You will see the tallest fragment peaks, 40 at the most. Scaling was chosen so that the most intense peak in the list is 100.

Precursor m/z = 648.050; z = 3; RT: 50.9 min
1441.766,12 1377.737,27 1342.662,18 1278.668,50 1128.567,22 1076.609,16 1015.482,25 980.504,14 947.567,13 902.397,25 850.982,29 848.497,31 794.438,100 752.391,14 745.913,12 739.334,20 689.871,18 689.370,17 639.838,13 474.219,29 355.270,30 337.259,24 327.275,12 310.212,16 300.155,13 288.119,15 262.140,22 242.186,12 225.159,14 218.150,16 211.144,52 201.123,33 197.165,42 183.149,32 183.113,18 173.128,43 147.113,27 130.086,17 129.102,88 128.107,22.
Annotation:
794.438: y14²⁺
129.102: y1-H2O
211.144: internal LP
1278.668: y11
201.123: y2-NH3
183.149: internal LP-CO
848.497: y7
355.270: b3
850.982: y15²⁺
1377.737: y12
147.113: y1
337.259: b3-H2O
689.871: y12²⁺ M+1
689.370: y12²⁺
130.086: y1-NH3
218.150: y2
310.212: internal PLV
1076.609: y9
225.159: b2-NH3
639.838: y11²⁺
947.567: y8
242.186: b2
327.275: a3
745.913: y13²⁺
Proposed sequence: KLLPLVSDEVFIRDVAK (very strong, 99%)
Calculated mass: 1941.1299 Da; Bonds covered: 10 of 16; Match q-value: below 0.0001; Protein's organism: Homo sapiens; Neutral mass: 1941.128 Da; Stretches of unproven order: K1-L2, S7-D8, F11-V15

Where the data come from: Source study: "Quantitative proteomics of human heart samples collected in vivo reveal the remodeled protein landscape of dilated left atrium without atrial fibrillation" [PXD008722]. The sample comes from Homo sapiens. Cleaved with trypsin. Tandem mass spectra were obtained on Q Exactive by means of HCD fragmentation.